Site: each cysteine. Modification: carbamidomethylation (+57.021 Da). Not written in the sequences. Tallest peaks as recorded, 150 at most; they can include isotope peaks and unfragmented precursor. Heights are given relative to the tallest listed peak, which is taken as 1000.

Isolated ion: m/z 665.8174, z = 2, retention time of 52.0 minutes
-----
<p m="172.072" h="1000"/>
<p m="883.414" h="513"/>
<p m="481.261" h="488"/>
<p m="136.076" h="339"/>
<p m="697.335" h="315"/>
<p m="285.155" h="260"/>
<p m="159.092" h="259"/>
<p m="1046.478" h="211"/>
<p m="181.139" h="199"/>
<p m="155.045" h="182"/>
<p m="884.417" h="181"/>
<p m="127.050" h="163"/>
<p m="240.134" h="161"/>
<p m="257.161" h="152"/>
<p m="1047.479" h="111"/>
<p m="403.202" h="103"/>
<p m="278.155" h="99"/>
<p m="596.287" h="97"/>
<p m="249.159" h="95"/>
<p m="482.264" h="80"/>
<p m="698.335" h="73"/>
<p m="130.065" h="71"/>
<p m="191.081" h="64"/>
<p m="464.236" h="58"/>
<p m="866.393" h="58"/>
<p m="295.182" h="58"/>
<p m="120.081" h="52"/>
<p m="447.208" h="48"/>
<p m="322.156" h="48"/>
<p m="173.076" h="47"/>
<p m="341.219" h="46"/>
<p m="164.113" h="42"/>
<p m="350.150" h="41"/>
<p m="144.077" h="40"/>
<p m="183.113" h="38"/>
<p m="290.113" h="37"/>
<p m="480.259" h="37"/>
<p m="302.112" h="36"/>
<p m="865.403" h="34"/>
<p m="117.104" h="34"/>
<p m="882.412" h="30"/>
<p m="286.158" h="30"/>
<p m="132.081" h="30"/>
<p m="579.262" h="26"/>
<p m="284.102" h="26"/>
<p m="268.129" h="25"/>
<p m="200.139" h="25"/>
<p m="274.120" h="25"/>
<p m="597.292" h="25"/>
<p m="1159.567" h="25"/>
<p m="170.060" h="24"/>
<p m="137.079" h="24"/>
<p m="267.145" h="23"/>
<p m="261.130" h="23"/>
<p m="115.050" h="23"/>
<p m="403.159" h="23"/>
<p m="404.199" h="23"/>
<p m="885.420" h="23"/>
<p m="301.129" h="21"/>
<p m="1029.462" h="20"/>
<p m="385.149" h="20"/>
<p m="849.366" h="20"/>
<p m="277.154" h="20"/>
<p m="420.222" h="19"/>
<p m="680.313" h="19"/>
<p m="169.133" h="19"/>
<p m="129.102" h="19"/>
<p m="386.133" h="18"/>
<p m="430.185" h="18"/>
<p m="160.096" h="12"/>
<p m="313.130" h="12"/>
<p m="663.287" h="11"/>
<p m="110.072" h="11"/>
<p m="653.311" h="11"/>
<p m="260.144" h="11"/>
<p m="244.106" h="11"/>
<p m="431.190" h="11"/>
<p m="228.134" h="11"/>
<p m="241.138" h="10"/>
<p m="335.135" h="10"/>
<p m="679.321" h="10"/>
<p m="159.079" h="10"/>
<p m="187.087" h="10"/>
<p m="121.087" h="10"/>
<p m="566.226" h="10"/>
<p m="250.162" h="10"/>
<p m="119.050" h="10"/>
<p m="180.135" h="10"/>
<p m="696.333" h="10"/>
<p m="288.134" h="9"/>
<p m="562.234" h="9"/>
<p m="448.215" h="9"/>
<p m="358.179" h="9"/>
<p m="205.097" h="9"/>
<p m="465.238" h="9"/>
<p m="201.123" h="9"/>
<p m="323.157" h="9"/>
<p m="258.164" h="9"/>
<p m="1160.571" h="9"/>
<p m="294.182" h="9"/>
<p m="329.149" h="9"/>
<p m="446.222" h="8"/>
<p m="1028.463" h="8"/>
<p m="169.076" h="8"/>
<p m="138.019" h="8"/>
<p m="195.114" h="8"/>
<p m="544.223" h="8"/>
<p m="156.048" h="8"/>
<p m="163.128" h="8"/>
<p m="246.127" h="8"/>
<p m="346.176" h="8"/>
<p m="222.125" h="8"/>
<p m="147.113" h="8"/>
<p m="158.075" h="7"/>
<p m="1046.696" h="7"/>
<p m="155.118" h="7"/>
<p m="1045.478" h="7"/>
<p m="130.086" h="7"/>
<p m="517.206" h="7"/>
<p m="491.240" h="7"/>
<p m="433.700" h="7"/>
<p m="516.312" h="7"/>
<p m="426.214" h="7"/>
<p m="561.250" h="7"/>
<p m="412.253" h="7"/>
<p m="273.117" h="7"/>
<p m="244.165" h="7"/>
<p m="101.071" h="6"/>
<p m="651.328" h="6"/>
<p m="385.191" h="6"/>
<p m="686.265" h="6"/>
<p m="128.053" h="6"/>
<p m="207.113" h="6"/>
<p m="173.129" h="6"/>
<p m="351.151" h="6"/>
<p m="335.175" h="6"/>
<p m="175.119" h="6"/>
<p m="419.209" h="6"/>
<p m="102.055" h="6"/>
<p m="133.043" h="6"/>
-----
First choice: GNLYWTDWNR(+6), 0.99
Chemical formula: C55[13C]6H81N17O17 | Calculated mass: 1329.6198 Da | Precursor error: +0.4 ppm | Bond coverage: 8 of 9 | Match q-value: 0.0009 | Order taken from the database: G1-N2
Labelled peaks: 181.14 y1, 295.18 y2, 481.26 y3, 596.29 y4, 697.34 y5, 883.41 y6, 1046.48 y7, 1159.57 y8, 172.07 b2, 285.16 b3, 163.13 y1-H2O, 164.11 y1-NH3, 278.16 y2-NH3, 464.24 y3-NH3, 579.26 y4-NH3, 679.32 y5-H2O, 680.31 y5-NH3, 865.40 y6-H2O, 866.39 y6-NH3, 433.70 y6-NH3++, 1028.46 y7-H2O, 155.05 b2-NH3, 267.15 b3-H2O, 268.13 b3-NH3, 144.08 a2, 257.16 a3, 200.14 internal NL-CO, 228.13 internal NL, 249.16 internal LY-CO, 274.12 internal DW-CO, 277.15 internal LY, 288.13 internal WT, 301.13 internal WN, 302.11 internal DW, 322.16 internal YW-CO, 350.15 internal YW, 385.15 internal WTD-H2O, 403.16 internal WTD, 517.21 internal TDWN, 566.23 internal YWTD, 136.08 Imm-Y, 159.09 Imm-W, 137.08 Imm-Y M+1, 156.05 b2-NH3 M+1, 160.10 Imm-W M+1, 173.08 b2 M+1, 250.16 internal LY-CO M+1, 258.16 a3 M+1, 286.16 b3 M+1, 323.16 internal YW-CO M+1, 351.15 internal YW M+1, 465.24 y3-NH3 M+1, 482.26 y3 M+1, 597.29 y4 M+1, 698.34 y5 M+1, 884.42 y6 M+1, 885.42 y6 M+2, 1047.48 y7 M+1, 1160.57 y8 M+1

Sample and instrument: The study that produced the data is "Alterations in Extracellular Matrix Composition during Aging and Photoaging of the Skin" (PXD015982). The sample under study is from Homo sapiens. Conditions of this sample: material: skin, forearm (sun-exposed); extract: cellular fraction (NaCl/CHAPS). Proteins were digested with trypsin. The spectra were recorded on LTQ Orbitrap Velos.